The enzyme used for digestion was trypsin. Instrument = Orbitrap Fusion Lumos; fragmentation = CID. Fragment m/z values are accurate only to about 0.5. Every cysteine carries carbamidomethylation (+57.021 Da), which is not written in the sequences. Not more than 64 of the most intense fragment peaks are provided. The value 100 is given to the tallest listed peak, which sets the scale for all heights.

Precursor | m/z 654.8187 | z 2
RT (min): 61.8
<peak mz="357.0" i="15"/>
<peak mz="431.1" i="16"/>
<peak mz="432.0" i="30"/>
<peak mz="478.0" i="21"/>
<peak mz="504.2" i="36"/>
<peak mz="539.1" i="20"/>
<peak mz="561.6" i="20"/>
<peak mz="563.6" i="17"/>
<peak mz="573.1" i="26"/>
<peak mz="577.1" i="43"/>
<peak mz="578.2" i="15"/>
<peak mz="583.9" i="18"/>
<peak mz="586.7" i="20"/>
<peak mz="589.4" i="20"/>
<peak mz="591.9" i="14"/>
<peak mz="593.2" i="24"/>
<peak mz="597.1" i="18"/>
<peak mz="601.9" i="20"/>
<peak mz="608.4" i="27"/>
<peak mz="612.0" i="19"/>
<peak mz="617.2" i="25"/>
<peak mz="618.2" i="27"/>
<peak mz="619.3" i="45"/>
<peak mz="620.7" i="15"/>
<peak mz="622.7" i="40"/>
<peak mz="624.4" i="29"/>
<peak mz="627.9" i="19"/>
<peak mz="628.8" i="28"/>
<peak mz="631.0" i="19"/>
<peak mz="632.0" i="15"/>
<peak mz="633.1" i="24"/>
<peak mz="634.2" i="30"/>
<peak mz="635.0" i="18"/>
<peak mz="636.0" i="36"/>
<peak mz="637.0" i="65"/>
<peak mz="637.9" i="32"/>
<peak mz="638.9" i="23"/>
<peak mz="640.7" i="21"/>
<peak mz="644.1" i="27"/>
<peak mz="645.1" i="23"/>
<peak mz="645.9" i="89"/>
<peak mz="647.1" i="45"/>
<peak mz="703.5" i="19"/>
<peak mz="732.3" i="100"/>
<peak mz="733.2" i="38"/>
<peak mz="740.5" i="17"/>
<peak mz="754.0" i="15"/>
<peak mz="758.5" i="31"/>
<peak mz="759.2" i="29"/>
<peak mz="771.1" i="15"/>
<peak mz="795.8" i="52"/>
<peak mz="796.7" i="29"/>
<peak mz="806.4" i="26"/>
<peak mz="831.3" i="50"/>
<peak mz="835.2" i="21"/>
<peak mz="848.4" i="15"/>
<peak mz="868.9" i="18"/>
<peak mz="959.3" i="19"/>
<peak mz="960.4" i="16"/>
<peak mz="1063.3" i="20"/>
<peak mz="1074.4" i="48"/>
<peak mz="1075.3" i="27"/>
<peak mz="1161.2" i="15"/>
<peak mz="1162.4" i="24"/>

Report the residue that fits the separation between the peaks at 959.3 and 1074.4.
Spacing 115.1 -> aspartate (D), residue mass 115.0.

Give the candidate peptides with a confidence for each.
1) FSDQVDLEEVK (firm, 99%)

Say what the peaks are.
y4 = 504.2 | y5 = 617.2 | y6 = 732.3 | y7 = 831.3 | y8 = 959.3 | y9 = 1074.4 | b4 = 478.0 | b5 = 577.1 | b9 = 1063.3 | b10 = 1162.4 | precursor-H2O++ = 645.9 | b5 13C = 578.2 | y6 13C = 733.2 | y9 13C = 1075.3